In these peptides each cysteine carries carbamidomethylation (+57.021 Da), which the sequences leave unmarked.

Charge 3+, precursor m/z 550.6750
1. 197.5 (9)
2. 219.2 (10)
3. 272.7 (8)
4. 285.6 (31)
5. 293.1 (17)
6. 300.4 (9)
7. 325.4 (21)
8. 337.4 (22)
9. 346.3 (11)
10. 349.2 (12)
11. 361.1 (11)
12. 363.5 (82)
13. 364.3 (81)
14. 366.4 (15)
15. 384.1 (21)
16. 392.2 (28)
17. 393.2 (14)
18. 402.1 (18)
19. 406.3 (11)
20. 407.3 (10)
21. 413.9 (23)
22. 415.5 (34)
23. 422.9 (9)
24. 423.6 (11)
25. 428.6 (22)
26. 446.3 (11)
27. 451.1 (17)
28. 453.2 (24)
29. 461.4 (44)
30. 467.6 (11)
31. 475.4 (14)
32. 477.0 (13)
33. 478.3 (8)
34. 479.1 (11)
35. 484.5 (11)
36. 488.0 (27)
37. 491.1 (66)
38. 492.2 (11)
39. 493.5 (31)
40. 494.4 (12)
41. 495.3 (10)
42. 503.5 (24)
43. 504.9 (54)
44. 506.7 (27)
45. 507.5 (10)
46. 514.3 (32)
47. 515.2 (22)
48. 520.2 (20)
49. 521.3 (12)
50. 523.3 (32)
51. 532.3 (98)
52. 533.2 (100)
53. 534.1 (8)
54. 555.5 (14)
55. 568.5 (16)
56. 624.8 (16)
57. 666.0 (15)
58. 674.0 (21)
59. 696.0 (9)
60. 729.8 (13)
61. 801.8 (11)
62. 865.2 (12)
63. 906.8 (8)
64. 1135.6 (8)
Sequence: IVNALQILAQALVQR
Certainty: strong, 90%
Close rivals: nothing close
Formula: C74H132N22O20; Error: +2.6 ppm; Share of listed intensity explained: 13%; Backbone bonds with an ion: 4 of 14; Neutral mass: 1649.003 Da; Residues the ladder does not order: I1-Q6, I7-Q10, V13-R15
Peak assignments:
- b10(2+), 533.2
- y9(2+), 506.7
- y3, 402.1
- b12(2+), 624.8
- b11(2+) or y5-H2O, 568.5
- b11, 1135.6

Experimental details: organism=Trichococcus patagoniensis. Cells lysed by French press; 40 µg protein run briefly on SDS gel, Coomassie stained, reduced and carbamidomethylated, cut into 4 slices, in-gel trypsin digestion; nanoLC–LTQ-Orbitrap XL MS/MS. Conditions of this sample: strain: DSM 18806T; material: cells; treatment: growth at 30 °C; extract: French press lysate, in-gel tryptic digest; fraction: gel slice b. Proteins were proteolysed with trypsin. Fragmentation used: CID. Expect fragment mass errors of up to 0.5 m/z.